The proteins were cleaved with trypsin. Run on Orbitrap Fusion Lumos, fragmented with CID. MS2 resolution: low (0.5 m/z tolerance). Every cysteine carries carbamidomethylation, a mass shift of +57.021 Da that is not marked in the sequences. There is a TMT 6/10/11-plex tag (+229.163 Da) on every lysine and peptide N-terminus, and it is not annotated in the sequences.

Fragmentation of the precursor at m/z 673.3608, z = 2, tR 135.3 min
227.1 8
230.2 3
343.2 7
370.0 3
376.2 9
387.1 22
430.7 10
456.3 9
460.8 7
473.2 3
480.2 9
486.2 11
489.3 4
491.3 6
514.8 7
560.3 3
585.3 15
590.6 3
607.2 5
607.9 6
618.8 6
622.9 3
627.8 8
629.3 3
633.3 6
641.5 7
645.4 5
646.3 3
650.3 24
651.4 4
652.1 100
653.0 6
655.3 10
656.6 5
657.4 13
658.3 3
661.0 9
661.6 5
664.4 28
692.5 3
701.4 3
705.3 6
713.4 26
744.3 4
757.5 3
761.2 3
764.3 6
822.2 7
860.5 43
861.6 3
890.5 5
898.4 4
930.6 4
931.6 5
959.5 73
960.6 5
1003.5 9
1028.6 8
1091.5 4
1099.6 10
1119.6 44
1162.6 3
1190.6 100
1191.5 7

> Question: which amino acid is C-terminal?
H, histidine.

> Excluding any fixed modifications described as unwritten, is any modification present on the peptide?
Negative.

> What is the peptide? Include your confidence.
LLEQFVCAH
Confidence: 99%
Next best: none

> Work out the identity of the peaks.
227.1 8 y(2)
230.2 3 ?
343.2 7 b(1)
370.0 3 ?
376.2 9 ?
387.1 22 y(3)
430.7 10 ?
456.3 9 b(2)
460.8 7 ?
473.2 3 ?
480.2 9 ?
486.2 11 y(4)
489.3 4 ?
491.3 6 ?
514.8 7 ?
560.3 3 ?
585.3 15 b(3)
590.6 3 ?
607.2 5 ?
607.9 6 ?
618.8 6 ?
622.9 3 ?
627.8 8 ?
629.3 3 ?
633.3 6 y(5)
641.5 7 ?
645.4 5 ?
646.3 3 ?
650.3 24 ?
651.4 4 ?
652.1 100 ?
653.0 6 ?
655.3 10 ?
656.6 5 ?
657.4 13 ?
658.3 3 ?
661.0 9 ?
661.6 5 ?
664.4 28 parent-H2O²⁺
692.5 3 ?
701.4 3 ?
705.3 6 ?
713.4 26 b(4)
744.3 4 y(6)-NH3
757.5 3 ?
761.2 3 y(6)
764.3 6 ?
822.2 7 ?
860.5 43 b(5)
861.6 3 b(5)+i
890.5 5 y(7)
898.4 4 ?
930.6 4 ?
931.6 5 a(6)
959.5 73 b(6)
960.6 5 b(6)+i
1003.5 9 y(8)
1028.6 8 ?
1091.5 4 ?
1099.6 10 ?
1119.6 44 b(7)
1162.6 3 a(8)
1190.6 100 b(8)
1191.5 7 b(8)+i

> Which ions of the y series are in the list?
y2, y3, y4, y5, y6, y7 and y8.